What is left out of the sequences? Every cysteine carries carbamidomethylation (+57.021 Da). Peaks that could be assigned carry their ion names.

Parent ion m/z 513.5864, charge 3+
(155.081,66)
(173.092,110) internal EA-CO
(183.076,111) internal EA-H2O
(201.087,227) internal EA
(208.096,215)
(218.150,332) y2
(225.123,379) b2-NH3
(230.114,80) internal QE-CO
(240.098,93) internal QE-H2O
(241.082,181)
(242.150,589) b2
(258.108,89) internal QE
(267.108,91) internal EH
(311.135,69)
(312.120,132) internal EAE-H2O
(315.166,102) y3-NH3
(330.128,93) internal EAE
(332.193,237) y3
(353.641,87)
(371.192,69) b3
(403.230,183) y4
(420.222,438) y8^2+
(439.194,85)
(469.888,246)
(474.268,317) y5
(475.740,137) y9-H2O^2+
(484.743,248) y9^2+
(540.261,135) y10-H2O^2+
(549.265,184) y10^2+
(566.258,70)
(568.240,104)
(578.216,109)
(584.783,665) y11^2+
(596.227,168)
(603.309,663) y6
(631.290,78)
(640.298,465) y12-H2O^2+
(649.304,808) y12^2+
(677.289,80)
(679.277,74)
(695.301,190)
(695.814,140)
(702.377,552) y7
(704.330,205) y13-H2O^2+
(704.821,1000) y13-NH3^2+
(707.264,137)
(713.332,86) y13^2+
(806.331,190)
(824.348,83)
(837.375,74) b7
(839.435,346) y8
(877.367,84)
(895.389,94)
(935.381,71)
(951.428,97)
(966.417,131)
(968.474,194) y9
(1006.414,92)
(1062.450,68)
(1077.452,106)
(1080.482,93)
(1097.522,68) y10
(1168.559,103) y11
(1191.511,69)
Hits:
- LQEAEEHVEAANAK, high, 99%
Modified residues: none | Share of listed intensity explained: 75% | Bond coverage: 12 of 13 | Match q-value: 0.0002 | Protein's organism: Ramazzottius varieornatus | Measured neutral mass: 1537.737 Da

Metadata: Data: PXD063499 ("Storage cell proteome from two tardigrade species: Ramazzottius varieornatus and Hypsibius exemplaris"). The study's record names Ramazzottius varieornatus and Hypsibius exemplaris. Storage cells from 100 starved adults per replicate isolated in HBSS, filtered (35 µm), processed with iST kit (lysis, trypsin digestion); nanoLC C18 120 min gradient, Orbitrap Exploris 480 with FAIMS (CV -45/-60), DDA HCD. The sample: material: storage cells; treatment: starved 48 h. Digestion: trypsin. Acquisition details: instrument Orbitrap Exploris 480, fragmentation HCD.